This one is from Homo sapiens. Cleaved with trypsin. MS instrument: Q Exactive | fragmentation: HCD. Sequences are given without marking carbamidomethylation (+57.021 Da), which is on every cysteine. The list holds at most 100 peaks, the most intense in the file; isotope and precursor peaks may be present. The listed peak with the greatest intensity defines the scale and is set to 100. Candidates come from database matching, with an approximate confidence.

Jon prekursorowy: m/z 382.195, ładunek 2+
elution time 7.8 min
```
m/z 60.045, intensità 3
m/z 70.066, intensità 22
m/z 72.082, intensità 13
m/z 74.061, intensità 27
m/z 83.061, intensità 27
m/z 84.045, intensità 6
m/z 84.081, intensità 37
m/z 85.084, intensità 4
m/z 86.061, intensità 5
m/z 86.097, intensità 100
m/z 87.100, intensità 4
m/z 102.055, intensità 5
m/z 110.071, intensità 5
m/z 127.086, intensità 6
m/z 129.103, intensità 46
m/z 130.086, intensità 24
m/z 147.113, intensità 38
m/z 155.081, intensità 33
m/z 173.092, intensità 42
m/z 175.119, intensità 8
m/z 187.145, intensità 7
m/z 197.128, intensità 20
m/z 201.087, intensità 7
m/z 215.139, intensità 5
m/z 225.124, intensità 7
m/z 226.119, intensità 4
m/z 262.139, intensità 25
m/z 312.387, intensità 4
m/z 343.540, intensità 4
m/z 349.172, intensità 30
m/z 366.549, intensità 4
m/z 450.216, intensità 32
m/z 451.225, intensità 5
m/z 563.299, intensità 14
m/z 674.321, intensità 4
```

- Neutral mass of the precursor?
  The expression (m/z − 1.00728) × 2 evaluates to 762.375 Da.

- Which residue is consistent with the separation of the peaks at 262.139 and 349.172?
  Delta = 87.033; match: serine (S) (residue mass 87.032).

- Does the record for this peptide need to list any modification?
  No reportable modification.

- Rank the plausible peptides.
  1. AELTSDK (fairly confident, 95%)

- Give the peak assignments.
  60.045 [S immonium]; 74.061 [T immonium]; 84.045 [E-H2O immonium]; 84.081 [K-NH3 immonium]; 85.084 [K-NH3 immonium iso1]; 86.097 [L/I immonium]; 87.100 [L/I immonium iso1]; 102.055 [E immonium]; 129.103 [y(1)-H2O]; 130.086 [y(1)-NH3]; 147.113 [y(1)]; 173.092 [a(2)]; 187.145 [int. LT-CO]; 197.128 [int. LT-H2O]; 201.087 [b(2)]; 215.139 [int. LT]; 262.139 [y(2)]; 349.172 [y(3)]; 450.216 [y(4)]; 563.299 [y(5)]

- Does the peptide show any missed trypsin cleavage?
  No missed cleavages.

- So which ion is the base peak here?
  m/z 86.097 is labelled L/I immonium, which refers to the immonium ion of leucine or isoleucine.